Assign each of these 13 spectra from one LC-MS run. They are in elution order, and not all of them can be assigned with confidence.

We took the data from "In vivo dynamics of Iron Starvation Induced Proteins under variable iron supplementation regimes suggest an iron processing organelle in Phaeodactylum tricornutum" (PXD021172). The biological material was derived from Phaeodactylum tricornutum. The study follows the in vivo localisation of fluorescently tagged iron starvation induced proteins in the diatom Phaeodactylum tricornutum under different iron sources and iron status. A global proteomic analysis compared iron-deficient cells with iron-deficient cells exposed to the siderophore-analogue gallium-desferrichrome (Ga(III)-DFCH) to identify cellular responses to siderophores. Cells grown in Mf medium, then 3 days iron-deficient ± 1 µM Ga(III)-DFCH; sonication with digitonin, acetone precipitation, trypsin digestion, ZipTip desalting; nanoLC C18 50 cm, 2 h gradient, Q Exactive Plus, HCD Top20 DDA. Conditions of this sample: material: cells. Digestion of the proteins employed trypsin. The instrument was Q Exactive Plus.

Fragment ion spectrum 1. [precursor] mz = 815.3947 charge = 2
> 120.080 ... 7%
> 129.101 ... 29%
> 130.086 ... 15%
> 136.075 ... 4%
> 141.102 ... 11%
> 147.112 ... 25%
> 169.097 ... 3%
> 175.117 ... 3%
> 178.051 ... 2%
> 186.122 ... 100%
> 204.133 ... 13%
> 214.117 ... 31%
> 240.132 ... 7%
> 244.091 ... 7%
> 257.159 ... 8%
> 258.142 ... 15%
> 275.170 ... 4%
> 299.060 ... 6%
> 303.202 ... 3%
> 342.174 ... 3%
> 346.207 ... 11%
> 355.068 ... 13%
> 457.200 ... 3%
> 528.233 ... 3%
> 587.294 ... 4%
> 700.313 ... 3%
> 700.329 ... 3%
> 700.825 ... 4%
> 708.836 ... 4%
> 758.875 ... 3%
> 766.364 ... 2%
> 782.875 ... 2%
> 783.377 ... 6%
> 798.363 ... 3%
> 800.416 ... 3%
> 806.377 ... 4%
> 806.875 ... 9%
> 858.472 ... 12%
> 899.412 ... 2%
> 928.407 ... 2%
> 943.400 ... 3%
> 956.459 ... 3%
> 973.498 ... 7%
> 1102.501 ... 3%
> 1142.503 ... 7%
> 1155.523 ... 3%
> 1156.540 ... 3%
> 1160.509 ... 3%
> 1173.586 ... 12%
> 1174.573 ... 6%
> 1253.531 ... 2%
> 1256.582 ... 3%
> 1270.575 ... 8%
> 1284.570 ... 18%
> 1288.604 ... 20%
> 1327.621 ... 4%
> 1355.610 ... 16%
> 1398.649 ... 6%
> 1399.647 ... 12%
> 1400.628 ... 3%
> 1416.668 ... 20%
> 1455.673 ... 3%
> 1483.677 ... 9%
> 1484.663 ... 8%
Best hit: [Carbamidomethyl]-GVQDAEDRLNEAQK
P(correct): 0.65
Annotated peaks: 147.11 y1, 275.17 y2, 346.21 y3, 858.47 y7, 973.50 y8, 1173.59 y10, 587.29 y10^2, 1288.60 y11, 1416.67 y12, 708.84 y12^2, 214.12 b2, 342.17 b3, 457.20 b4, 528.23 b5, 928.41 b8, 1155.52 b10, 1284.57 b11, 1355.61 b12, 1483.68 b13, 129.10 y1-H2O, 130.09 y1-NH3, 257.16 y2-H2O, 258.14 y2-NH3, 956.46 y8-NH3, 1156.54 y10-NH3, 1270.58 y11-H2O, 1398.65 y12-H2O, 1399.65 y12-NH3, 700.33 y12-NH3^2, 186.12 a2, 1256.58 a11, 1327.62 a12, 1455.67 a13, 806.38 precursor-H2O^2, 806.88 precursor-NH3^2, 244.09 int. QD, 700.83 y12-NH3^2 isotope

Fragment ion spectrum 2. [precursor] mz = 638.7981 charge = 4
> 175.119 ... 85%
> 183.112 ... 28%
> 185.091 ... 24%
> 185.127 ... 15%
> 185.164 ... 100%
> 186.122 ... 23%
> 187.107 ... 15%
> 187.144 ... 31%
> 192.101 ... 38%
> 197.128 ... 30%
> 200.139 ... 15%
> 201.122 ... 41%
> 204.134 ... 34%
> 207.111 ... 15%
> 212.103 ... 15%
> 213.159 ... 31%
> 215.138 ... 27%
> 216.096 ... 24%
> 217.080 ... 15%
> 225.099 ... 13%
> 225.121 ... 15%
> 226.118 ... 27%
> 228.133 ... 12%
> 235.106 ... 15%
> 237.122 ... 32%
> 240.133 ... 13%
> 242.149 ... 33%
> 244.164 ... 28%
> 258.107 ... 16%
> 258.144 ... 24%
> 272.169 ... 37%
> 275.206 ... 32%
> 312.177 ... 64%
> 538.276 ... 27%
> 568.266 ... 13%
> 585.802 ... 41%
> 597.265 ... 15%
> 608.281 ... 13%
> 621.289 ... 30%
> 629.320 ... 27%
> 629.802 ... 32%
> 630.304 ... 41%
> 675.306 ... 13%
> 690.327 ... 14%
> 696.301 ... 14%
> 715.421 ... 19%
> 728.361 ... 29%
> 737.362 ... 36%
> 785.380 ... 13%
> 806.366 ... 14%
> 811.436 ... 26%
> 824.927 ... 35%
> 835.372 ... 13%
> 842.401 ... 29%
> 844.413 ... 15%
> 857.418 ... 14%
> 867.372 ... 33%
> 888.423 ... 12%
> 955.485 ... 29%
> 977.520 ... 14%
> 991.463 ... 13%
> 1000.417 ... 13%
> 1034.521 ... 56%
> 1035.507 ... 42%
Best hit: VLQENHVVN[Deamidated]GC[Carbamidomethyl]C[Carbamidomethyl]WLNHSNDKK
P(correct): 0.55
Next best: VLQEN[Deamidated]HVVNGC[Carbamidomethyl]C[Carbamidomethyl]WLNHSNDKK - 0.10
Annotated peaks (first sequence): 275.21 y2, 728.36 y6, 842.40 y7, 955.49 y8, 213.16 b2, 1034.52 b9, 187.11 y3-NH3^2, 185.16 a2

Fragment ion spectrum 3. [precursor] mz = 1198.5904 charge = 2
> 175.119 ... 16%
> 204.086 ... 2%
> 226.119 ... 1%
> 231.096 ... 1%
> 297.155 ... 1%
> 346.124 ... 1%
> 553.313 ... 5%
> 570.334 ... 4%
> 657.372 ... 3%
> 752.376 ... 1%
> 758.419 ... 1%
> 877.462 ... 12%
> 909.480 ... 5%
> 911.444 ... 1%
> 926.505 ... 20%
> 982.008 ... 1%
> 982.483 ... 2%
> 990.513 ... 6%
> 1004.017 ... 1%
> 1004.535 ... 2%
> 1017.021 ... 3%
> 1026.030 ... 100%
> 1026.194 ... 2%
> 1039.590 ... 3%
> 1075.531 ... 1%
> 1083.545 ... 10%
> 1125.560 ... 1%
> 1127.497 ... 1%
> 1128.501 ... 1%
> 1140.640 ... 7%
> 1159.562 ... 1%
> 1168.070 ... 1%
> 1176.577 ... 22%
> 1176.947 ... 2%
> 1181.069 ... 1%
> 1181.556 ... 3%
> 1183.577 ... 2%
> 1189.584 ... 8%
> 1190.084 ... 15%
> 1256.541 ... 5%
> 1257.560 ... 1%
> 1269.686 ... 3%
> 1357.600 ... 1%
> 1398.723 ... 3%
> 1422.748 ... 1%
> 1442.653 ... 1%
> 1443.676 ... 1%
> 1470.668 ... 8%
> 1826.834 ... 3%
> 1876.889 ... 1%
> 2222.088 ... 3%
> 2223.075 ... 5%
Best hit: TEDAPEAQREETIPATSPQAVR
P(correct): 0.99
Annotated peaks: 175.12 y1, 570.33 y5, 657.37 y6, 758.42 y7, 926.51 y9, 1039.59 y10, 1140.64 y11, 1269.69 y12, 1398.72 y13, 877.46 y16^2, 990.51 y18^2, 1026.03 y19^2, 1083.55 y20^2, 231.10 b2, 346.12 b3, 1127.50 b10, 1256.54 b11, 1357.60 b12, 1470.67 b13, 1826.83 b17, 553.31 y5-NH3, 909.48 y9-NH3, 982.01 y18-NH3^2, 1017.02 y19-H2O^2, 1189.58 precursor-H2O^2, 1190.08 precursor-NH3^2, 226.12 int. PQ, 297.16 int. PQA, 1128.50 b10 isotope

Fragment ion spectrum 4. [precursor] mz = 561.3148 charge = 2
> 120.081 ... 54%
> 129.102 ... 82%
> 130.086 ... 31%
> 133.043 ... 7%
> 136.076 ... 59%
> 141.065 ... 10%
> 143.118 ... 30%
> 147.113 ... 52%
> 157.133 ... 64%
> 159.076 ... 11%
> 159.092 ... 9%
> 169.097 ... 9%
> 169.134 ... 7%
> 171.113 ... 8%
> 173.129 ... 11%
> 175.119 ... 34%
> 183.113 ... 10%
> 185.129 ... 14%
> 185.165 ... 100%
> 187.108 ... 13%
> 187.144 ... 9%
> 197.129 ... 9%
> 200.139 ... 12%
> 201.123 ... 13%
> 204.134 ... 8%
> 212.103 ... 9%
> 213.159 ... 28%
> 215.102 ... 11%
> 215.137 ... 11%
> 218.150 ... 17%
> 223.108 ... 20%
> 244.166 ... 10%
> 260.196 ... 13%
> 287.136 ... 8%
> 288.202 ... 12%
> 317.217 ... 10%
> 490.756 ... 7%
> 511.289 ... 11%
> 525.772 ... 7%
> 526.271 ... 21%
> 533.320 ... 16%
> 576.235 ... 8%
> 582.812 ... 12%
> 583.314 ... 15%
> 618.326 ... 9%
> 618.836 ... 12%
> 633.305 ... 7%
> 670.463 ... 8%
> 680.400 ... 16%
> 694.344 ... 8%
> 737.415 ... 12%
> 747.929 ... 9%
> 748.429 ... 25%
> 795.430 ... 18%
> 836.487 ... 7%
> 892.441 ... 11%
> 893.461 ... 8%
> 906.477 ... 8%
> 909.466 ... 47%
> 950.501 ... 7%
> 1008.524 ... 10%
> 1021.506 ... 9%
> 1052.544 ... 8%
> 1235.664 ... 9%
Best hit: LVNN[Deamidated]SYLVAK
P(correct): 0.95
Annotated peaks: 147.11 y1, 218.15 y2, 317.22 y3, 680.40 y6, 795.43 y7, 909.47 y8, 1008.52 y9, 213.16 b2, 129.10 y1-H2O, 130.09 y1-NH3, 200.14 y2-H2O, 201.12 y2-NH3, 892.44 y8-NH3, 185.17 a2, 136.08 imm(Y)

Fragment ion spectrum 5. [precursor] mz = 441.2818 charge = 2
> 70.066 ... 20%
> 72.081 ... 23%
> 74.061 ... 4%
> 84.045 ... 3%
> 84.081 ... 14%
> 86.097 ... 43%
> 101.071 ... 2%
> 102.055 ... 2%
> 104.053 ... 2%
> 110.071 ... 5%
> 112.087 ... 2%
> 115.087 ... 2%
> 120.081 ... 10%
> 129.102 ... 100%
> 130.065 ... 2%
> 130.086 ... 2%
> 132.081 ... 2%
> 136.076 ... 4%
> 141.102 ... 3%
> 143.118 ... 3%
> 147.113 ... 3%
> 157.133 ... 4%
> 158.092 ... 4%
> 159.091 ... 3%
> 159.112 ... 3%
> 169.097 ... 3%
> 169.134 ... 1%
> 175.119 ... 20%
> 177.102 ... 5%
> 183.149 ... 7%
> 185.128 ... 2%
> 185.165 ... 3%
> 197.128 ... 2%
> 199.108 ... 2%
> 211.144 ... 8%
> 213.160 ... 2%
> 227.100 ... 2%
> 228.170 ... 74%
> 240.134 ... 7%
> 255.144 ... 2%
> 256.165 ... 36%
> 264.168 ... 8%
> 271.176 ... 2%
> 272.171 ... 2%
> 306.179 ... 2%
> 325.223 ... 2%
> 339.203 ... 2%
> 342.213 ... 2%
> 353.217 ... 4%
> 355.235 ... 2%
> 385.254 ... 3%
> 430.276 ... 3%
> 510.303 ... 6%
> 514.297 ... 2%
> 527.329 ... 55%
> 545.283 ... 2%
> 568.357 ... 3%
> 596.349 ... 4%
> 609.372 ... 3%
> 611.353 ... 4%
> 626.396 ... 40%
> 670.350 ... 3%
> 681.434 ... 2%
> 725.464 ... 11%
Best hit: [Carbamidomethyl]-VVVPAALR
P(correct): 0.85
Annotated peaks: 175.12 y1, 430.28 y4, 527.33 y5, 264.17 y5^2, 626.40 y6, 725.46 y7, 256.17 b2, 355.24 b3, 158.09 y1-NH3, 271.18 y2-NH3, 342.21 y3-NH3, 510.30 y5-NH3, 609.37 y6-NH3, 129.10 a1, 228.17 a2, 141.10 int. PA-CO, 157.13 int. AL-CO, 169.10 int. PA, 169.13 int. VP-CO, 185.13 int. AL, 197.13 int. VP, 240.13 int. PAA, 339.20 int. VPAA, 353.22 int. PAAL, 70.07 imm(P), 72.08 imm(V), 86.10 imm(L/I), 112.09 imm(R-NH3)

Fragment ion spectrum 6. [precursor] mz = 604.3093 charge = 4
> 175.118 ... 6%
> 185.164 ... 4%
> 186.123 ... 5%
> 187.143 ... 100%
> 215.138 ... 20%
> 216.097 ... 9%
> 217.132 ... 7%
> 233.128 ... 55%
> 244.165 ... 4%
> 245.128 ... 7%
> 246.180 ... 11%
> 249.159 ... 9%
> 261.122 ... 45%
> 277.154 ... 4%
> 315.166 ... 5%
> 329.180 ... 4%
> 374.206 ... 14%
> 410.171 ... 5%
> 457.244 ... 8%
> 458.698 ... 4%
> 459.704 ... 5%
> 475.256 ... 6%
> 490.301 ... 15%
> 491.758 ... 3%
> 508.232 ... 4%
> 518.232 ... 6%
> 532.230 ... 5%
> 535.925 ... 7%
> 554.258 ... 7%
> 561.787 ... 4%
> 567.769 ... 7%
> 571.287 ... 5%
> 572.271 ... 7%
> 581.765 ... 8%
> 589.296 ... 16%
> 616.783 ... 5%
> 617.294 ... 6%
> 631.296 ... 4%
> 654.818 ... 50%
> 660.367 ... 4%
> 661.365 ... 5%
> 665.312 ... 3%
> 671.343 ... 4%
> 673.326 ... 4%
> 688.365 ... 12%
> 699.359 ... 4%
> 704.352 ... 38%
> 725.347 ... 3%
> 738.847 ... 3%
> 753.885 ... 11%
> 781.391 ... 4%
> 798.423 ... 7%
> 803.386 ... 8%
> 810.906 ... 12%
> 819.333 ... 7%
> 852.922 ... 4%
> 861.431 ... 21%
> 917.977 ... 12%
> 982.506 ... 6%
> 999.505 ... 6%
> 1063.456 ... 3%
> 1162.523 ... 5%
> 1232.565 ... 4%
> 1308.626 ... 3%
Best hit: no reliable match

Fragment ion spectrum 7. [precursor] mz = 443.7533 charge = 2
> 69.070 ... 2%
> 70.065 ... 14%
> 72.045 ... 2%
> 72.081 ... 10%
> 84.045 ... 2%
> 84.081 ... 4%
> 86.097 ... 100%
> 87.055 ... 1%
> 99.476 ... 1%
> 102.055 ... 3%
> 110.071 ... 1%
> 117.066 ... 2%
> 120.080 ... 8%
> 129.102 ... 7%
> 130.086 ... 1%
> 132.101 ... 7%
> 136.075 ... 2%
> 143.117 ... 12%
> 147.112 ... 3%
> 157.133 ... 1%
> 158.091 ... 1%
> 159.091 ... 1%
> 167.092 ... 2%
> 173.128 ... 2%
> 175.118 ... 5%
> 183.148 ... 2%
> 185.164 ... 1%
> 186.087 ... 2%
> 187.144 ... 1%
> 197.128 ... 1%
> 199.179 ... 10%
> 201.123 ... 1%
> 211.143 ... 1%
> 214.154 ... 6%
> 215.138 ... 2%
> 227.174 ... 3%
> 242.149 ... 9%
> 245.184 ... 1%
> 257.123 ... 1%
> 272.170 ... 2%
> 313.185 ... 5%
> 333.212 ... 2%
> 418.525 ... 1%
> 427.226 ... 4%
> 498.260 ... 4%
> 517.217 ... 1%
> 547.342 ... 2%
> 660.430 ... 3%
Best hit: [Carbamidomethyl]-IAANAGSIL
P(correct): 0.75
Annotated peaks: 132.10 y1, 245.18 y2, 242.15 b2, 313.19 b3, 427.23 b4, 498.26 b5, 227.17 y2-H2O, 143.12 a1, 214.15 a2, 158.09 int. AN-CO, 173.13 int. SI-CO, 186.09 int. AN, 201.12 int. SI, 257.12 int. AAN, 86.10 imm(L/I), 87.06 imm(N)

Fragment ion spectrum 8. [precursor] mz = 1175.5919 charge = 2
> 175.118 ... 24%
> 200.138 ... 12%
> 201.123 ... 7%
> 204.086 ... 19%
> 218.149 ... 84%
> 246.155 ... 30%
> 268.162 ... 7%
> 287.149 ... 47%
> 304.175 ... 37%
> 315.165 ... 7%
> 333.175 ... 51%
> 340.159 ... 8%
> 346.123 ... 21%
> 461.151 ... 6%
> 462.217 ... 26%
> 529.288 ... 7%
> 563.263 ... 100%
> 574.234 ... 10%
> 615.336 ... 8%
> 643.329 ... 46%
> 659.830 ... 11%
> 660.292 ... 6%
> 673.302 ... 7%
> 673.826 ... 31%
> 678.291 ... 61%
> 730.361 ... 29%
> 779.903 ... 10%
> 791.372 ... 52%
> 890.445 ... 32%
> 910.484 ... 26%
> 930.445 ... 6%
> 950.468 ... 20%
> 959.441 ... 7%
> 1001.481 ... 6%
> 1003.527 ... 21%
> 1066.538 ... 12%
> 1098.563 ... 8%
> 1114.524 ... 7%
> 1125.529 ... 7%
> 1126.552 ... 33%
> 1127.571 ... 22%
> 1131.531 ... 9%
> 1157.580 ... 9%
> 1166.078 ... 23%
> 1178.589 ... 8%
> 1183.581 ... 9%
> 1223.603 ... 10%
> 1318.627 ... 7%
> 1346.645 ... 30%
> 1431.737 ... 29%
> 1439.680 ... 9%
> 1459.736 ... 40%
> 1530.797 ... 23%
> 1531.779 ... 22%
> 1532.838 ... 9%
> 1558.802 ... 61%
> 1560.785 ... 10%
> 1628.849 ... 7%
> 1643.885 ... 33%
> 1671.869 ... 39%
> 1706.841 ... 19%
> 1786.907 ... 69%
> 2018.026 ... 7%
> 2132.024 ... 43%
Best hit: FRPQNPGLSEGYLVIDTEDAK via the M+1 peak
P(correct): 0.99
Annotated peaks: 218.15 y2, 333.18 y3, 462.22 y4, 563.26 y5, 678.29 y6, 791.37 y7, 890.45 y8, 1003.53 y9, 1223.60 y11, 1439.68 y13, 1706.84 y16, 304.18 b2, 529.29 b4, 643.33 b5, 910.48 b8, 1126.55 b10, 1183.58 b11, 1346.65 b12, 673.83 b12^2, 1459.74 b13, 730.36 b13^2, 1558.80 b14, 779.90 b14^2, 1671.87 b15, 1786.91 b16, 2132.02 b19, 200.14 y2-H2O, 201.12 y2-NH3, 315.17 y3-H2O, 287.15 b2-NH3, 615.34 a5, 1098.56 a10, 1431.74 a13, 1530.80 a14, 1643.89 a15, 1166.08 precursor-H2O^2, 268.16 int. PGL, 340.16 int. PQN, 346.12 int. DTE, 461.15 int. DTED

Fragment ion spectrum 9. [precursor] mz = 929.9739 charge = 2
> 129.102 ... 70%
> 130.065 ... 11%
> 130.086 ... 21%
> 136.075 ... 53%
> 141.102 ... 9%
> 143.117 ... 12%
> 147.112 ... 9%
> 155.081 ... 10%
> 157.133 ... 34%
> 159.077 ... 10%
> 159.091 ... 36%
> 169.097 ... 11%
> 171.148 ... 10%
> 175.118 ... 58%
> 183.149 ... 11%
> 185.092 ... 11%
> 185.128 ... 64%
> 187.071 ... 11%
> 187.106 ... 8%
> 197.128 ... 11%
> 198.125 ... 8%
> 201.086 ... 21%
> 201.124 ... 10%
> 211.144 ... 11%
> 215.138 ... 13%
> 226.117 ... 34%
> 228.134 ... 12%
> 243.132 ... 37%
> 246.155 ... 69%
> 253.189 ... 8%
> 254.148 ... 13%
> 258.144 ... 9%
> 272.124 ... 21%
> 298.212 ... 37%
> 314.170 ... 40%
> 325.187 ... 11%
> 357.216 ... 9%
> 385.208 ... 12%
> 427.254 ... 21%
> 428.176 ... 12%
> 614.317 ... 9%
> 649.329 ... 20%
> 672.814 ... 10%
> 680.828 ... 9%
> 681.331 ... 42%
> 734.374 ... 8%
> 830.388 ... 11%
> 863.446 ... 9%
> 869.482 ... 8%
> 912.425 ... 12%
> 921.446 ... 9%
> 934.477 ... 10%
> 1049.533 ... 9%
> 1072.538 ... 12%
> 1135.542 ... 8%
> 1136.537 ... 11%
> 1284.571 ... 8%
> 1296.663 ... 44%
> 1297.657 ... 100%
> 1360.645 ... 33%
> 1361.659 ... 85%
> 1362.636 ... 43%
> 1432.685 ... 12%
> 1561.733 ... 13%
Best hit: ALLEAPQSDAQLIM[Oxidation]DAR via the M+1 peak
P(correct): 0.99
Annotated peaks: 175.12 y1, 246.16 y2, 734.37 y6, 1135.54 y10, 1360.65 y12, 680.83 y12^2, 185.13 b2, 298.21 b3, 427.25 b4, 869.48 y8-CH4SO, 157.13 a2, 314.17 int. LEA, 428.18 int. PQSD, 681.33 y12^2 isotope, 1136.54 y10 isotope, 1361.66 y12 isotope

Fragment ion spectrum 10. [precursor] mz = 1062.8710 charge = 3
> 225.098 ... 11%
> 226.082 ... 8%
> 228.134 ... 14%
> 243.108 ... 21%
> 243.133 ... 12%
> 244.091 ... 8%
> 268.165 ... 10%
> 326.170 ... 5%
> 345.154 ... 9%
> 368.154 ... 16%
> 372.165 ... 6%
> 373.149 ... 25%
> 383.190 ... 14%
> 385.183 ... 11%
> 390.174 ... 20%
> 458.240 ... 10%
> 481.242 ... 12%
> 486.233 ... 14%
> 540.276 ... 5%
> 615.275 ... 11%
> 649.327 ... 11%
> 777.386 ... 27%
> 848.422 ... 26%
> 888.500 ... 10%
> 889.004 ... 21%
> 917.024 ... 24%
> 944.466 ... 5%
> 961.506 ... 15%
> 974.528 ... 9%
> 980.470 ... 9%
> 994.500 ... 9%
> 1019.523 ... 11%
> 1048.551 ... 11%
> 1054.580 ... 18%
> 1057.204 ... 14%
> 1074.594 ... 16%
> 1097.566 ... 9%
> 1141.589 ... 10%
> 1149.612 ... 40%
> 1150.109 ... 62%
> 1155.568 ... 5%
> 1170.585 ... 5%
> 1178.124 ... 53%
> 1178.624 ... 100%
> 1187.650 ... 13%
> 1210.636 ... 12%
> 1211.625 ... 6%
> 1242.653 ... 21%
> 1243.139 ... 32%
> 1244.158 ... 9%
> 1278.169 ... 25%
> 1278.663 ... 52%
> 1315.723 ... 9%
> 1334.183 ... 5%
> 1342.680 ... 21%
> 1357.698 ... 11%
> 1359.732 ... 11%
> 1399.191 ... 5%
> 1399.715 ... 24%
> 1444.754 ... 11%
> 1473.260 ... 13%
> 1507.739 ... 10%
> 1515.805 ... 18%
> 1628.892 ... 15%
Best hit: no peptide assigned

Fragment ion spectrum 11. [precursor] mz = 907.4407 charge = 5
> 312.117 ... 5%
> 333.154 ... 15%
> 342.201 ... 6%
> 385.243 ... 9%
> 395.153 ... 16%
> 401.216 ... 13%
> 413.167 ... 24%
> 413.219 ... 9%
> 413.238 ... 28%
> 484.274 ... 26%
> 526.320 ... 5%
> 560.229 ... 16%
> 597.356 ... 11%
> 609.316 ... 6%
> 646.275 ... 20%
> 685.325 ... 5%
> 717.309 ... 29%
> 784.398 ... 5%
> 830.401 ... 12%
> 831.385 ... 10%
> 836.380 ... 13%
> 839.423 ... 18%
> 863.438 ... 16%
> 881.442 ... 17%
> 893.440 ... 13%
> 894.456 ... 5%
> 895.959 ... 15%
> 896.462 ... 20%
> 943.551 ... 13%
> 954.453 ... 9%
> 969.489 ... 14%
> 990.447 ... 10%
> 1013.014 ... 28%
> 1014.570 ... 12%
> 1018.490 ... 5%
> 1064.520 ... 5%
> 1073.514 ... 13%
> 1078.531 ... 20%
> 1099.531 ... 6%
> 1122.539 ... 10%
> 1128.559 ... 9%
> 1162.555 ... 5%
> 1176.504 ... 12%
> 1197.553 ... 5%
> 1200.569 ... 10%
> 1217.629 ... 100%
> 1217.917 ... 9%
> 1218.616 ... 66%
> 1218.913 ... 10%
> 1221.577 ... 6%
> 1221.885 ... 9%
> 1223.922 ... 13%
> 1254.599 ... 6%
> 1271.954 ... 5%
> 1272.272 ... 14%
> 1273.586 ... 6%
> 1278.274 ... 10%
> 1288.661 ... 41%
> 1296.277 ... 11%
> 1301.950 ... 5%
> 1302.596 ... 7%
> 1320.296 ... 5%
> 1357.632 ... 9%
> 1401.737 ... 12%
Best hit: SC[Carbamidomethyl]AAGYIRINAFNAAYGTESC[Carbamidomethyl]VMSFIVNRPSNEPGFYLER via the M+1 peak
P(correct): 0.50
Next best: SC[Carbamidomethyl]AAGYIRINAFN[Deamidated]AAYGTESC[Carbamidomethyl]VMSFIVNRPSNEPGFYLER - 0.05
Deamidation and a 13C precursor both add about 1 Da.
Annotated peaks (first sequence): 784.40 y6, 881.44 y7, 839.42 y14^2, 895.96 y15^2, 969.49 y16^2, 1013.01 y17^2, 1078.53 y18^2, 1217.92 b33^3, 863.44 y7-H2O, 830.40 y14-H2O^2, 1357.63 y23-H2O^2, 896.46 y15^2 isotope

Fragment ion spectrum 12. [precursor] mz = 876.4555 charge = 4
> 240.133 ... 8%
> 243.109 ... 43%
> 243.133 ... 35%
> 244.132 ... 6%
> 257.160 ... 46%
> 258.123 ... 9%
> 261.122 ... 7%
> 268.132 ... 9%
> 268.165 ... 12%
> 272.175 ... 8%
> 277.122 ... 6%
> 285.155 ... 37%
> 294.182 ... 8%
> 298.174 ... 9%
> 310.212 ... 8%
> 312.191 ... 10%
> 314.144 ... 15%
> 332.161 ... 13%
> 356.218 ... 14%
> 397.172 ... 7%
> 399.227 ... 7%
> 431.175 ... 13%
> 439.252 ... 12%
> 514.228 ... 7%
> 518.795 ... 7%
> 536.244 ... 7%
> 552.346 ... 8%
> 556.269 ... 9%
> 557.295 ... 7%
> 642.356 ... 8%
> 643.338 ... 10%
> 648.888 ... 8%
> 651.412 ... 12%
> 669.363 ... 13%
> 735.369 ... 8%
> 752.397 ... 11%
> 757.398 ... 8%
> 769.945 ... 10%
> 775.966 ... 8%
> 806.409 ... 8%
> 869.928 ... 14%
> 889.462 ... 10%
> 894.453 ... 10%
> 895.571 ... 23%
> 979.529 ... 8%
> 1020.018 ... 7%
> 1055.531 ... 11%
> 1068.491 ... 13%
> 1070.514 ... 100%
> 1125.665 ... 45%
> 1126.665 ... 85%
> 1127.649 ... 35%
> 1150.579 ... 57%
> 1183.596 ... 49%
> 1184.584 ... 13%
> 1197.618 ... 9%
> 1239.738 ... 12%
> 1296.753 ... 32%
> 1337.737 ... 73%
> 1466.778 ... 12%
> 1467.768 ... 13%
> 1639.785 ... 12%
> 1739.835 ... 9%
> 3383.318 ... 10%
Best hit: AGNAPVLELVAEQTAWLVDQNVLPTDDGFKYK via the M+1 peak
P(correct): 0.90
Annotated peaks: 642.36 y5, 757.40 y6, 1070.51 y9, 1183.60 y10, 1639.79 y14, 869.93 y15^2, 243.11 b3, 314.14 b4, 752.40 b8, 735.37 b8-NH3, 268.17 int. APV, 294.18 int. LPT-H2O, 310.21 int. PVL, 312.19 int. LPT, 356.22 int. LEL, 439.25 int. PVLE

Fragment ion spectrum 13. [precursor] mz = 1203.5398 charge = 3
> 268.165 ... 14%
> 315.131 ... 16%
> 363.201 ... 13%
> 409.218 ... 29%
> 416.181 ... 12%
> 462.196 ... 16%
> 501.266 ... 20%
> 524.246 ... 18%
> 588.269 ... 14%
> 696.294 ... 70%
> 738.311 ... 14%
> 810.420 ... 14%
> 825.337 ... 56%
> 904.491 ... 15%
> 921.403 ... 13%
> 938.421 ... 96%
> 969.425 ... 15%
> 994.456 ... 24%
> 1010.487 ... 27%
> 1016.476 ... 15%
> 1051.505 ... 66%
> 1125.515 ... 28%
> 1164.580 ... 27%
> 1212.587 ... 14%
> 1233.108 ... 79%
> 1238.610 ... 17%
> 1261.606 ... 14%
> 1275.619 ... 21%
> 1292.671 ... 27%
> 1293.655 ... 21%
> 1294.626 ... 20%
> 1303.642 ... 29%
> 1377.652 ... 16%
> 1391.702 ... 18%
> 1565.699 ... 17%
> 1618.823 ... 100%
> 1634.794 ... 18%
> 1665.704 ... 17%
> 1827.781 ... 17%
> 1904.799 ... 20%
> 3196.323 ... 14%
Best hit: AFENASDDFEQ[Deamidated]AYALAETNEVQLLLEGDDYAR
P(correct): 0.45
Next best: AFENASDDFEQAYALAETNEVQLLLEGDDYAR via the M+1 peak - 0.20; AFEN[Deamidated]ASDDFEQAYALAETNEVQLLLEGDDYAR - 0.10; AFENASDDFEQAYALAETN[Deamidated]EVQLLLEGDDYAR - 0.10
Deamidation and a 13C precursor both add about 1 Da.
Annotated peaks (first sequence): 409.22 y3, 524.25 y4, 696.29 y6, 825.34 y7, 938.42 y8, 1051.51 y9, 1164.58 y10, 1391.70 y12, 1634.79 y14, 462.20 b4, 921.40 y8-NH3, 1275.62 y11-NH3, 1233.11 y22-H2O^2, 1565.70 y28-NH3^2, 315.13 int. ENA